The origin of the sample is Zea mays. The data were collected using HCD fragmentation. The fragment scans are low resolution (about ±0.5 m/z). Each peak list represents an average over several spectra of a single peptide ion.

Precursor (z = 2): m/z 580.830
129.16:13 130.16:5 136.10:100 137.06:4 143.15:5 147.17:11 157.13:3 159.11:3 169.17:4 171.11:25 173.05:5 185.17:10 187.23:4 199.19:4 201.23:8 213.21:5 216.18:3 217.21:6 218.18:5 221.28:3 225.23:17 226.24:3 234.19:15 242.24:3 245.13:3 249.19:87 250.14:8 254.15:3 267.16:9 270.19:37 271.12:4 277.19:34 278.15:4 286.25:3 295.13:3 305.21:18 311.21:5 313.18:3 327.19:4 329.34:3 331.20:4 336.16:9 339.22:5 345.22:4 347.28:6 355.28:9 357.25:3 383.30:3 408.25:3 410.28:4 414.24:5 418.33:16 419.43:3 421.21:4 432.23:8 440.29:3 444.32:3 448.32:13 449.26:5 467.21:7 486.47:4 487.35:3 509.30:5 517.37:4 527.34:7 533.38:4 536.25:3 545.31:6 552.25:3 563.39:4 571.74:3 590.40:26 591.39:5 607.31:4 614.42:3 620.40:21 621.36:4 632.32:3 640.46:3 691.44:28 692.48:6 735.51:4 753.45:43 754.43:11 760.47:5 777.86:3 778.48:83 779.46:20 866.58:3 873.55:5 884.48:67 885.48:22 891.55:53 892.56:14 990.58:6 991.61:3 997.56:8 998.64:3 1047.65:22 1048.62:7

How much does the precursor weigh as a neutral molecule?
In daltons, 1159.645, from (m/z − 1.00728) × 2.

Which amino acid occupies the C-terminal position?
That is lysine (K).

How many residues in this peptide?
12 residues long.

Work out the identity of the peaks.
y1 +K = 147.17, y2 +S = 234.19, y3 +I = 347.28, y4 +T = 448.32, y5 +D = 563.39, y6 +G = 620.40, y7 +A = 691.44, y8 +S = 778.48, y9 +L = 891.55, y10 +V = 990.58, y11 +G = 1047.65, b2 +IG = 171.11, b3 +V = 270.19, b4 +L = 383.30, y1-H2O = 129.16, y2-H2O = 216.18, y2-NH3 = 217.21, y5-H2O = 545.31, y8-H2O = 760.47, y9-H2O = 873.55, a2 = 143.15, a3 = 242.24, a4 = 355.28, y4+i = 449.26, y6+i = 621.36, y7+i = 692.48, y8+i = 779.46, y9+i = 892.56, y10+i = 991.61, y11+i = 1048.62

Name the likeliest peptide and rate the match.
1. IGVLSAGDTISK, probability 99%

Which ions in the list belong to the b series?
b2, b3 and b4.

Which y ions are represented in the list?
y1, y2, y3, y4, y5, y6, y7, y8, y9, y10 and y11.

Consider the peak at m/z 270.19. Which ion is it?
The peak at m/z 270.19 belongs to b3, i.e. the first 3 residues (IGV), charge 1+.